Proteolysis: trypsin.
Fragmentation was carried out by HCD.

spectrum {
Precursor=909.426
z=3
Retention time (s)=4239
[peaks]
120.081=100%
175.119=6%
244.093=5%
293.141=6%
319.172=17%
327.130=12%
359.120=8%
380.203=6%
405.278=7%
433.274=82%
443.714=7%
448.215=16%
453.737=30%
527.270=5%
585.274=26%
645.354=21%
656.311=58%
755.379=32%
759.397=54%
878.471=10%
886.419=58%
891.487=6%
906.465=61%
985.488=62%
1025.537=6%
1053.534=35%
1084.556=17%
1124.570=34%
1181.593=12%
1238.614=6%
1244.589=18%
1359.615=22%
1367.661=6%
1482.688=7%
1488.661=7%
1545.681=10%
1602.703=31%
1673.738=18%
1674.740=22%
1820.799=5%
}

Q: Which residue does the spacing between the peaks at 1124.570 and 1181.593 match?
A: Spacing 57.023 -> glycine (G), residue mass 57.021.

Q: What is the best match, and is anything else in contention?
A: [TMTpro]-QPDNFFAGGEDC[Carbamidomethyl]VVMVAHESGR [0.99]

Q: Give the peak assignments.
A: immonium F 120.08; y1 175.12; internal GGE 244.09; y5^2 293.14; y3 319.17; internal PDN 327.13; internal GGED 359.12; a1 405.28; b1 433.27; y8^2 443.71; y4 448.22; y5 585.27; b3 645.35; y6 656.31; y7 755.38; b4 759.40; a5 878.47; y8 886.42; b5 906.47; y9 985.49; a6 1025.54; b6 1053.53; y10 1084.56; b7 1124.57; b8 1181.59; b9 1238.61; y11 1244.59; y12 1359.62; b10 1367.66; b11 1482.69; y13 1488.66; y14 1545.68; y15 1602.70; y16 1673.74; y16 13C 1674.74; y17 1820.80